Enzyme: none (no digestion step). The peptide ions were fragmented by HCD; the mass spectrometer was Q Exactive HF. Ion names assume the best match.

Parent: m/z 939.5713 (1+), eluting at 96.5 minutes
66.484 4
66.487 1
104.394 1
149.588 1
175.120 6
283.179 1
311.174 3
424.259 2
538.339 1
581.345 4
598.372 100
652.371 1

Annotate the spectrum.
175.12 [y1], 311.17 [internal PAAA], 424.26 [internal PAAAL], 581.35 [b6], 598.37 [y6], 652.37 [b7]

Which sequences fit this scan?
{"VELPAAALR": "90%"}

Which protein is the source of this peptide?
Protein O-linked-mannose beta-1,4-N-acetylglucosaminyltransferase 2 (POMGNT2, Q8NAT1), residues 133 to 141.

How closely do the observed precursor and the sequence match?
The calculated m/z comes out at 939.5622, for an error of +9.7 ppm.

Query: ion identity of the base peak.
At m/z 598.372 the ion is y6, which denotes the last 6 residues (PAAALR), charge 1+.

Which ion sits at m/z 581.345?
The ion observed at m/z 581.345 is b6. It represents the first 6 residues (VELPAA), charge 1+.